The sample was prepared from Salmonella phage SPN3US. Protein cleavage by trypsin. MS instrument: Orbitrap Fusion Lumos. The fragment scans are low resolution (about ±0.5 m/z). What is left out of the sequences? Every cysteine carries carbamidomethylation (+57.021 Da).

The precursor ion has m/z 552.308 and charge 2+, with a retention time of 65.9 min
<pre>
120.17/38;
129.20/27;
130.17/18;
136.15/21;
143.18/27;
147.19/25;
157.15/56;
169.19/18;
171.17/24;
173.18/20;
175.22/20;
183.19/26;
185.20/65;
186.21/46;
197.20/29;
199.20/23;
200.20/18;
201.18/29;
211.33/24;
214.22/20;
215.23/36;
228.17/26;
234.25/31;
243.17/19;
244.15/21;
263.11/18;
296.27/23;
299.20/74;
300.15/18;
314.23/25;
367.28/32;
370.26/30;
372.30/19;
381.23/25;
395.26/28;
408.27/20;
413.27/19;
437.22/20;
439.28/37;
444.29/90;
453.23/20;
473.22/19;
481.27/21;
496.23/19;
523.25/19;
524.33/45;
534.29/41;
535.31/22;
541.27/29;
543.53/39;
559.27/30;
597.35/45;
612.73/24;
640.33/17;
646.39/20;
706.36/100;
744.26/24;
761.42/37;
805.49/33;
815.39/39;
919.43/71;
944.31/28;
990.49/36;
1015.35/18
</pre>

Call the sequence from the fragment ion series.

Precursor m/z = 552.308, charge = 2+, neutral mass = 1102.601 Da.

y ladder from the C-terminus, baseline water + proton = 19.018:
y1 147.19: +128.17 = K/Q
y2 234.25: +87.06 = S
y4 444.29: +210.04 = tentatively L/I + P, order unknown
y5 559.27: +114.98 = D
y6 706.36: +147.09 = F
y7 805.49: +99.13 = V
y8 919.43: +113.94 = N
y9 990.49: +71.06 = A
Remaining mass between the last y ion and MH+: 113.12 = L/I

b ions, from the N-terminus, starting at a proton (1.007):
b2 185.20: +184.19 = tentatively A + L/I, or P + S, order unknown
b3 299.20: +114.00 = N

That gives LANVFD<210.04>S(K/Q); these steps do not settle the rest. Each L may be isoleucine.

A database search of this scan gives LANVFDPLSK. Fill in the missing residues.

210.04: PL, 210.137 by calculation
Total: 1102.602 Da calculated, 1102.601 Da from the precursor.

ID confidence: confident
Matched peaks: 706.36 -> y6, 444.29 -> y4, 299.20 -> b3, 919.43 -> y8, 185.20 -> b2, 157.15 -> a2, 543.53 -> prec-H2O^2+, 120.17 -> F immonium, 990.49 -> y9, 805.49 -> y7, 234.25 -> y2, 370.26 -> a4, 559.27 -> y5, 541.27 -> y5-H2O, 129.20 -> y1-H2O, 381.23 -> b4-NH3, 147.19 -> y1